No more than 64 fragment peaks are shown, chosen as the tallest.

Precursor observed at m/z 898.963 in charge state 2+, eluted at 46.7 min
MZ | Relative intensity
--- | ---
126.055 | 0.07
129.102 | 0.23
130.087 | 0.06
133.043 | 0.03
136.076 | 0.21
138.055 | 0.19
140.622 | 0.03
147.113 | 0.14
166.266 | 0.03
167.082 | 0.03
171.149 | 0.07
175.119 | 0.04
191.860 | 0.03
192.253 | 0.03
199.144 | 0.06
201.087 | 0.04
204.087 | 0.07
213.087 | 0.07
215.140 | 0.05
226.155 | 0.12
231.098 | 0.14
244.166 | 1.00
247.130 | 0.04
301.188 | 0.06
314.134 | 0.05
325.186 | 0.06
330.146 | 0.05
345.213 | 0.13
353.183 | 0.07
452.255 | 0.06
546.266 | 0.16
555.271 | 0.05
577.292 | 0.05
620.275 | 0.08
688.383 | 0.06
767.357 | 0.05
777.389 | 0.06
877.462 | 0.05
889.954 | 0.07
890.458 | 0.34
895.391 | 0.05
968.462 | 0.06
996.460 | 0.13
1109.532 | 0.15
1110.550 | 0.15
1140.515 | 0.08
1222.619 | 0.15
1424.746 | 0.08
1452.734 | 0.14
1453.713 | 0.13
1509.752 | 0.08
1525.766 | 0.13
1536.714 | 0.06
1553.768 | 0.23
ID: SNFRDFQTLLTETPK
Confidence: confident
Lower-ranked matches: none
Molecular formula: C80H125N21O26
Calculated monoisotopic mass: 1795.9105 Da
Cleavages seen: 9 of 14
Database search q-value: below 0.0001
From protein: Prominin-1 (Prom1, O54990)
Fragment ions:
244.17  y2
890.46  precursor-NH3++
1553.77  b13
129.10  y1-H2O
546.27  b9-H2O++
1109.53  b9
1222.62  b10
147.11  y1
231.10  int(TE)
1452.73  b12
996.46  b8
345.21  y3
1525.77  a13
226.16  y2-H2O
620.28  b5
213.09  int(TE-H2O)
889.95  precursor-H2O++
777.39  b13++
968.46  a8
130.09  y1-NH3
1536.71  b13-NH3
688.38  y6
555.27  b9++
895.39  b7
767.36  b6
215.14  int(TL)

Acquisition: Origin (species): Mus musculus. EVs isolated from conditioned media of GAN-KP cells; proteins analysed by LC-MS/MS on a Q Exactive and searched against SwissProt Mus musculus. Recorded for this sample: strain: GAN-KP gastric cancer cells; material: extracellular vesicles from conditioned medium. Peptides were produced with trypsin as the protease. The mass spectrometer was Q Exactive.